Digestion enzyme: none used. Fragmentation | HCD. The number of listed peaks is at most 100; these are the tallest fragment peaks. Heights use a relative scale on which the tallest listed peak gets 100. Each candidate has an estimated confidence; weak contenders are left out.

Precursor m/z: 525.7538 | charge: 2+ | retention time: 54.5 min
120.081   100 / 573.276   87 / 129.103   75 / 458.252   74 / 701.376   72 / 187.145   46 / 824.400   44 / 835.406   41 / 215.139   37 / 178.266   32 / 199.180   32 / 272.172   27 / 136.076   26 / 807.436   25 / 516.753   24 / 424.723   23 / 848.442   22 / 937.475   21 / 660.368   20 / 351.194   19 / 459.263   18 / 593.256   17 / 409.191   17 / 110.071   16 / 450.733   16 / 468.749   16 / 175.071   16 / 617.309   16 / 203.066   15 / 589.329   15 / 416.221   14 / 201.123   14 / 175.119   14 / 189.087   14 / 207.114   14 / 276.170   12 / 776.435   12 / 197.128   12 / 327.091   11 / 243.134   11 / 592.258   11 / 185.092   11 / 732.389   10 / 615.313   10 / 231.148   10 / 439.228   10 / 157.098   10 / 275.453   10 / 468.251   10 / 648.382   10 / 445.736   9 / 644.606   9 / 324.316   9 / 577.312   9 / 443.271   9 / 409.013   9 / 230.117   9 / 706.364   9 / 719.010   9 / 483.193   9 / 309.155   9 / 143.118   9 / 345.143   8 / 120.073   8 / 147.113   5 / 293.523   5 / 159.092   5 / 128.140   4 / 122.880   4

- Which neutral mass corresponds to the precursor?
  1049.493 Da, calculated as (m/z − 1.00728) × 2.

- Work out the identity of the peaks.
  120.081 → Imm-F
573.276 → y4
458.252 → y3
701.376 → y5
272.172 → y2
516.753 → p-H2O^2+
424.723 → y6^2+
848.442 → y6
351.194 → y5^2+
593.256 → b5
175.071 → a2
203.066 → b2
175.119 → y1
159.092 → Imm-W

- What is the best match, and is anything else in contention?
  DSFKDWPR
Probability correct: 99%